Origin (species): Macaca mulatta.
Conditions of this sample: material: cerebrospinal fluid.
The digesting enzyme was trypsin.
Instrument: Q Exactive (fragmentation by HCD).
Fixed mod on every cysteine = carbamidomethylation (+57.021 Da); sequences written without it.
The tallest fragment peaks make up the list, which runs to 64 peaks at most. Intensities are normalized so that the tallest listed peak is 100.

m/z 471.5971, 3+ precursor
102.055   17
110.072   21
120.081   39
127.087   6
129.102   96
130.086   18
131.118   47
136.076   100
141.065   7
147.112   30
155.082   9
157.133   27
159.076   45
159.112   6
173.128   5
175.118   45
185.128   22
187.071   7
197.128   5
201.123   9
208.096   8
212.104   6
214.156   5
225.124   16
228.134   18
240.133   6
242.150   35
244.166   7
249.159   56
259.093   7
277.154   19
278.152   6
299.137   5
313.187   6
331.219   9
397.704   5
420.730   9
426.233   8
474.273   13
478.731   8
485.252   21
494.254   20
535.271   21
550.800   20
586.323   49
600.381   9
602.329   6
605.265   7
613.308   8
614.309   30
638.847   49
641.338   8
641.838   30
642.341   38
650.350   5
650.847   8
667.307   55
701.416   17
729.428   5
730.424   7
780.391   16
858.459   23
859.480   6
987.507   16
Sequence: LQALEEEKPSLR
ID confidence: 99%
Elemental formula: C61H105N17O21 | Calculated monoisotopic mass: 1411.7671 Da | Mass error: +1.7 ppm | Share of listed intensity explained: 31% | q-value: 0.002 | Order not fixed by the main ion series: K8-L11
Interpreted peaks: y1 175.118 | y5 600.381 | y6 729.428 | y7 858.459 | y8 987.507 | y8^2 494.254 | y9^2 550.800 | y10^2 586.323 | y11^2 650.350 | b2 242.150 | b3 313.187 | y4-NH3^2 228.134 | y7-H2O^2 420.730 | y8-H2O^2 485.252 | y11-H2O^2 641.338 | y11-NH3^2 641.838 | b2-NH3 225.124 | a2 214.156 | imm(E) 102.055 | y11-NH3^2 iso1 642.341 | y11^2 iso1 650.847